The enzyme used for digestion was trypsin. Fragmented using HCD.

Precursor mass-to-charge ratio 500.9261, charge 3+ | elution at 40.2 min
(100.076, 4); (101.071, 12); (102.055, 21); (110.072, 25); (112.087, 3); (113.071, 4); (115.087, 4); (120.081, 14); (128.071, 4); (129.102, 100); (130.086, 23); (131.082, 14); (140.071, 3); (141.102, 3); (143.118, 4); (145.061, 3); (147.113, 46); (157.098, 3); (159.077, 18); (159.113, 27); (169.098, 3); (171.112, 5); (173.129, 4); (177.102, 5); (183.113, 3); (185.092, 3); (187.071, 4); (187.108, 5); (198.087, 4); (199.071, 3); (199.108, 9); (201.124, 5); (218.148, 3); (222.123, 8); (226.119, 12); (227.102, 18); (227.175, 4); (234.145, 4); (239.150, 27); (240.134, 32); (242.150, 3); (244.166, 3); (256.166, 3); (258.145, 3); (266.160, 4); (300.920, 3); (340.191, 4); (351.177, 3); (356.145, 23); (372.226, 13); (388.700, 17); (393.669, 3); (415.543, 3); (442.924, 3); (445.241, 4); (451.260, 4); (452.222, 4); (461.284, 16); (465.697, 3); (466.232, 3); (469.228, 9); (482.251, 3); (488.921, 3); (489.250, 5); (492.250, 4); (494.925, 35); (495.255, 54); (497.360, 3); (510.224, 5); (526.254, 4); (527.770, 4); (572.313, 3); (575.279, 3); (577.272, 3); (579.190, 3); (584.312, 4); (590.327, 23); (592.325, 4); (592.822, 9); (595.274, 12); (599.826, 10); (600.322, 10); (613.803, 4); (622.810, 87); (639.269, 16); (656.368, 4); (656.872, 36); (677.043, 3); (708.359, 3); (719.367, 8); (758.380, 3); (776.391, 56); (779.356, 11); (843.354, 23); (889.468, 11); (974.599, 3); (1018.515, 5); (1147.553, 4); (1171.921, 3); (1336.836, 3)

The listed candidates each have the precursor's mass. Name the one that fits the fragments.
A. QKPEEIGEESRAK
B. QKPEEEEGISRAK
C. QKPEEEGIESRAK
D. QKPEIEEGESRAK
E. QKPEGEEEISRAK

Option A.

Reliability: 0.99
Peak identities: 147.11 -> y1 +K; 218.15 -> y2 +A; 461.28 -> y4 +SR; 590.33 -> y5 +E; 719.37 -> y6 +E; 776.39 -> y7 +G; 388.70 -> y7++; 889.47 -> y8 +I; 445.24 -> y8++; 1018.52 -> y9 +E; 1147.55 -> y10 +E; 622.81 -> y11++ +P; 415.54 -> y11+++; 129.10 -> y1-H2O; 130.09 -> y1-NH3; 201.12 -> y2-NH3; 572.31 -> y5-H2O; 758.38 -> y7-H2O; 613.80 -> y11-H2O++; 239.15 -> b2-H2O; 240.13 -> b2-NH3; 169.10 -> b3-NH3++; 466.23 -> b4-NH3; 595.27 -> b5-NH3; 708.36 -> b6-NH3; 101.07 -> a1; 494.93 -> precursor-H2O+++; 495.26 -> precursor-NH3+++; 143.12 -> internal IG-CO; 159.08 -> internal GE-CO; 171.11 -> internal IG; 187.07 -> internal GE; 199.11 -> internal PE-CO; 227.10 -> internal PE; 356.15 -> internal PEE; 469.23 -> internal PEEI; 526.25 -> internal PEEIG; 102.06 -> immonium E; 112.09 -> immonium R-NH3